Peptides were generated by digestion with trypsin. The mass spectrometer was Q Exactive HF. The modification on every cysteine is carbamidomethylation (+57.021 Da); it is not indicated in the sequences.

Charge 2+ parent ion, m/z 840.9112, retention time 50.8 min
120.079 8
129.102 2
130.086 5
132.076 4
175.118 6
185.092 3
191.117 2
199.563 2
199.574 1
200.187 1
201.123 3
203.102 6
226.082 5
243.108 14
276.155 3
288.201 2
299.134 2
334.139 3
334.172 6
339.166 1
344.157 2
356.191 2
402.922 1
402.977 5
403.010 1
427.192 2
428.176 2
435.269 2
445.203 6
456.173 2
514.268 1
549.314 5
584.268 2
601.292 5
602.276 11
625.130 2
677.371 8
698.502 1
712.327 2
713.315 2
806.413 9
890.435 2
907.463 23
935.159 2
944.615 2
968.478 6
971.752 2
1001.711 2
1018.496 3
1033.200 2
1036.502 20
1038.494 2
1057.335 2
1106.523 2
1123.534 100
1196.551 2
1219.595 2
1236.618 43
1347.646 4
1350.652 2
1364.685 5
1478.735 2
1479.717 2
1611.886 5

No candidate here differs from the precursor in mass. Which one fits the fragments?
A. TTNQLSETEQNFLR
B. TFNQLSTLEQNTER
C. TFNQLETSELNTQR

Answer A: TTNQLSETEQNFLR. The number of matched b and y ions is 13 for A, 1 for B and 1 for C.

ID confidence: 0.99
Fragment ions: 175.118 [y1]; 288.201 [y2]; 435.269 [y3]; 549.314 [y4]; 677.371 [y5]; 806.413 [y6]; 907.463 [y7]; 1036.502 [y8]; 1123.534 [y9]; 1236.618 [y10]; 1364.685 [y11]; 203.102 [b2]; 445.203 [b4]; 890.435 [y7-17]; 1018.496 [y8-18]; 1219.595 [y10-17]; 1347.646 [y11-17]; 185.092 [b2-18]; 299.134 [b3-18]; 427.192 [b4-18]; 428.176 [b4-17]; 201.123 [internal LS]; 243.108 [internal NQ]; 344.157 [internal TNQ]; 356.191 [internal NQL]; 120.079 [immonium F]